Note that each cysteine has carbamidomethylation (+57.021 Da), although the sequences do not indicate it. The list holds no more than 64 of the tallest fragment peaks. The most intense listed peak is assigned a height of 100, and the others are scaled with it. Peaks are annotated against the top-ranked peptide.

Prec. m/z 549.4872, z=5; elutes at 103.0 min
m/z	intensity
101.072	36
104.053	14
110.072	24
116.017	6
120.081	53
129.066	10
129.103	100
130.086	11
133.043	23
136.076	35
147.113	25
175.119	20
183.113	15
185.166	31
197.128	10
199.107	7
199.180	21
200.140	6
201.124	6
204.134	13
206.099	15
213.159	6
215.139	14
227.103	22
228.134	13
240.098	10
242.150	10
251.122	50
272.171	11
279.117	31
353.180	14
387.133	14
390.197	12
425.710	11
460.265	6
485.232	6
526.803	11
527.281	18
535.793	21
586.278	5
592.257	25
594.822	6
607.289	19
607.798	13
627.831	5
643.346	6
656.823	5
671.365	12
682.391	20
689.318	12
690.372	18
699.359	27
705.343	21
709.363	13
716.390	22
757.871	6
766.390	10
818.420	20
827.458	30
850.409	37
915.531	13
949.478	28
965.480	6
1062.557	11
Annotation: 101.072 -> imm(Q); 129.103 -> y1-18; 130.086 -> y1-17; 133.043 -> imm(C(cam)); 147.113 -> y1; 387.133 -> int. PEC; 425.710 -> y7^2; 485.232 -> b4; 527.281 -> b9^2; 586.278 -> b5; 607.289 -> b10^2; 643.346 -> y11-18^2; 656.823 -> b11^2; 671.365 -> a6; 690.372 -> y6; 699.359 -> b6; 716.390 -> y12^2; 827.458 -> b7; 850.409 -> y7; 949.478 -> y8; 1062.557 -> y9
Top hit: RPACTLKPECVQQLLVCSQEAKK
Confidence: 99%
Also possible: n/a
Elemental formula: C115H199N35O36S3 | Error: +0.6 ppm | Explained intensity: 40% | Protein's organism: Homo sapiens | Measured neutral mass: 2742.400 Da

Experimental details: The sample material stems from Homo sapiens. The sample: material: peripheral blood mononuclear cells; treatment: inflammatory stimulation; extract: cytoplasmic protein fraction; method: Q Exactive, shotgun LC-MS/MS. Proteins were cut into peptides with trypsin. Fragmentation was done with HCD.